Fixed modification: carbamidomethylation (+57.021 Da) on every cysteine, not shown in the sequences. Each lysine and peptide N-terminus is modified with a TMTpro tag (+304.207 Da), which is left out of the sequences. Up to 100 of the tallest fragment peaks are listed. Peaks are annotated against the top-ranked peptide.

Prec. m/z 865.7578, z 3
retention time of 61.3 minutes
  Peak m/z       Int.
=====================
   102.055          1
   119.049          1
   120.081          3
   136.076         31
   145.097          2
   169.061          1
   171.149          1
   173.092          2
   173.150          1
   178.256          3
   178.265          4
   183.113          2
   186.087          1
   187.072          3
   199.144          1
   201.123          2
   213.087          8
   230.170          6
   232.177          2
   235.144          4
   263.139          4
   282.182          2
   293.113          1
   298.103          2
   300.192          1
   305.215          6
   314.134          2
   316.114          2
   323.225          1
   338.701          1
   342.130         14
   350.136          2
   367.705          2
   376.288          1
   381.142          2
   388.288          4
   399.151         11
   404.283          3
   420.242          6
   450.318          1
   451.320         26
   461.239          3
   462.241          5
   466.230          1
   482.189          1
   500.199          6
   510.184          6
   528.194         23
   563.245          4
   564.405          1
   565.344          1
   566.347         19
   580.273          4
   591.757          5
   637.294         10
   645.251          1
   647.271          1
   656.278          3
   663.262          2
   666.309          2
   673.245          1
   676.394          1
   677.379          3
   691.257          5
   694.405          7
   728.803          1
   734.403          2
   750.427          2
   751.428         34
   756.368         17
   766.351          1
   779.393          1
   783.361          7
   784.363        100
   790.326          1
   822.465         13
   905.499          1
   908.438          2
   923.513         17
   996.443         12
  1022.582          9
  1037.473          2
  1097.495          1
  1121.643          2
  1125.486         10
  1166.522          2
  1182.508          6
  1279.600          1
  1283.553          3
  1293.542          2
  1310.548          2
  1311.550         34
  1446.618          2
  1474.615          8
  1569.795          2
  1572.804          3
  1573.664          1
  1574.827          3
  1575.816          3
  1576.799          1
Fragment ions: y(1)+ (451.320), y(2)+ (566.347), y(3)+ (694.405), y(4)+ (751.428), y(5)+ (822.465), y(6)+ (923.513), y(7)+ (1022.582), y(8)+ (1121.643), b(1)+ (420.242), b(2)+ (580.273), b(3)+ (637.294), b(4)+ (784.363), b(6)+ (996.443), b(7)+ (1125.486), b(8)+ (1182.508), b(9)+ (1311.550), b(10)+ (1474.615), y(3)-H2O+ (676.394), y(3)-NH3+ (677.379), y(3)-H2O++ (338.701), y(4)-NH3+ (734.403), y(4)-NH3++ (367.705), y(6)-H2O+ (905.499), b(4)-H2O+ (766.351), b(9)-H2O+ (1293.542), a(4)+ (756.368), a(7)+ (1097.495), a(9)+ (1283.553), a(10)+ (1446.618), internal TA-CO (145.097), internal EG-H2O (169.061), internal VV-CO (171.149), internal TA (173.092), internal VT-H2O (183.113), internal GQ (186.087), internal EG (187.072), internal VV (199.144), internal VT (201.123), internal PD (213.087), internal YV-CO (235.144), internal YV (263.139), internal VVT-H2O (282.182), internal EY (293.113), internal EGE-H2O (298.103), internal VVT (300.192), internal EGE (316.114), internal PDE (342.130), internal GEY (350.136), internal PDEG (399.151), internal PDEGE (528.194), internal PDEGEY (691.257), Imm-E (102.055), Imm-F (120.081), Imm-Y (136.076), cleaved tag (305.215)
Plausible peptides:
1) DCGFPDEGEYVVTAGQDK, 0.99
Calculated monoisotopic mass: 2594.2456 Da
Share of listed intensity explained: 82%
Bonds covered: 16 of 17
Source protein: Titin (Ttn, A2ASS6)
Protein positions: 14583-14600
Organism: Mus musculus
Precursor neutral mass: 2594.252 Da
Residues whose order the peaks leave open: P5-D6

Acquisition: The sample originates from Mus musculus. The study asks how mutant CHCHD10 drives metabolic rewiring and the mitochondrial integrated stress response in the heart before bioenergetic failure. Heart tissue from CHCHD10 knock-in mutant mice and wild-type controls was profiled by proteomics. Sample conditions: material: heart. Proteins were subjected to digestion with trypsin. These are HCD spectra acquired on Orbitrap Fusion Lumos.